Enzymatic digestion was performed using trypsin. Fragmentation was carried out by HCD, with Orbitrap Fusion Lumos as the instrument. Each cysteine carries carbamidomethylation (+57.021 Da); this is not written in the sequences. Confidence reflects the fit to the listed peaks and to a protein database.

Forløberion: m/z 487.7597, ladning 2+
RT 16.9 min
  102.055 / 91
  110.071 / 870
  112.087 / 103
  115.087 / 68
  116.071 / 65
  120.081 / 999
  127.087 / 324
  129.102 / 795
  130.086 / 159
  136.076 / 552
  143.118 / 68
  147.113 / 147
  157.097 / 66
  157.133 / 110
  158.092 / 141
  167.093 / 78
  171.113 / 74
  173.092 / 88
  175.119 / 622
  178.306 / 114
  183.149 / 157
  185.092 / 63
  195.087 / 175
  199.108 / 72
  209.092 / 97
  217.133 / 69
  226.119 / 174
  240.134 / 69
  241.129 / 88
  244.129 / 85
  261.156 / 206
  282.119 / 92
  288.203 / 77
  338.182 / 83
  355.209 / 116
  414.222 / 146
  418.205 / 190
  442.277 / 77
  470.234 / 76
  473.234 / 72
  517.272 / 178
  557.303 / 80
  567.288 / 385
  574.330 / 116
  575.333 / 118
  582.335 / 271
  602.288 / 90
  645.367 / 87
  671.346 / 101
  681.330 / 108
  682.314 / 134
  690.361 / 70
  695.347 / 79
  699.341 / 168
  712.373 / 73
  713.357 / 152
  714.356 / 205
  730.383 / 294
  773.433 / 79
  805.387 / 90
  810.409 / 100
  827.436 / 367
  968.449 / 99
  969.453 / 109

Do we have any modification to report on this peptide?
None to report.

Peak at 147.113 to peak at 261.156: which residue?
Spacing 114.043 -> asparagine (N), residue mass 114.043.

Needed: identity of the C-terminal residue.
K = lysine.

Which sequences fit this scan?
FPTRPDNK, 0.90

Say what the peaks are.
112.087 = imm R-17 | 120.081 = imm F | 129.102 = y1-18 | 130.086 = y1-17 | 147.113 = y1 | 217.133 = a2 | 244.129 = y2-17 | 261.156 = y2 | 355.209 = int(PTR) | 414.222 = y7(2+) | 470.234 = int(TRPD) | 473.234 = y4 | 567.288 = int(PTRPD) | 681.330 = int(PTRPDN) | 712.373 = y6-18 | 713.357 = y6-17 | 714.356 = b6 | 730.383 = y6 | 810.409 = y7-17 | 827.436 = y7